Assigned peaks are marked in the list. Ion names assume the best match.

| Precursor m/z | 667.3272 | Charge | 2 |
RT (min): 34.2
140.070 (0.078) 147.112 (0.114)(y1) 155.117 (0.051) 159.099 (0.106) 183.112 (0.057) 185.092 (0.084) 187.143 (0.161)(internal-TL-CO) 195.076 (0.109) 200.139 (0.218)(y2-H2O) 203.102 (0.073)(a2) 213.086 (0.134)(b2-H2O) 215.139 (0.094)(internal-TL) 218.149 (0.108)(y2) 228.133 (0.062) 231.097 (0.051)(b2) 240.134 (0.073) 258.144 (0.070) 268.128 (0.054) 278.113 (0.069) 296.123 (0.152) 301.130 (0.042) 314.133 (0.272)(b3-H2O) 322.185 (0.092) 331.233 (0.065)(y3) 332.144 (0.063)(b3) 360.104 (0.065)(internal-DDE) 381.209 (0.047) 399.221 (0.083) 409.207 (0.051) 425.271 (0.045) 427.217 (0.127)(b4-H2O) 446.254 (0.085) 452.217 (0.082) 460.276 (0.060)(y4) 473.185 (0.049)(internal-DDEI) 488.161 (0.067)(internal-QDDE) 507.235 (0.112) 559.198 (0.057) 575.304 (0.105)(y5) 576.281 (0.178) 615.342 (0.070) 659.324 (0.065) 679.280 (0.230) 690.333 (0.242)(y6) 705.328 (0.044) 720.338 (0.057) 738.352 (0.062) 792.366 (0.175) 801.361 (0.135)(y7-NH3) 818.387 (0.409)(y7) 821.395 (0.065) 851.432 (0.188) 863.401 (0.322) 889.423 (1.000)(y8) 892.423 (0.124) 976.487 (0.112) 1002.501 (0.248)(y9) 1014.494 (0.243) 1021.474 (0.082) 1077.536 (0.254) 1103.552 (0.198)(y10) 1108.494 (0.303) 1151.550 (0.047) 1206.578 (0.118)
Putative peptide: ETTLAQDDEIAK (very high, 99%)
Elemental formula: C55H92N14O24 | Calculated mass: 1332.6409 Da | Precursor mass error: -0.8 ppm | Matched intensity: 48% | Bonds covered: 10 of 11 | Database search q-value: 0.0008

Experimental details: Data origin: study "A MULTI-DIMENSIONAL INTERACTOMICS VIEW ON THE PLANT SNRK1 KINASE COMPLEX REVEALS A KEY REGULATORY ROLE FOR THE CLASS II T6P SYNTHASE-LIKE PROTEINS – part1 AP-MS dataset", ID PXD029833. The sample under study is from Arabidopsis thaliana. The digest was prepared with trypsin.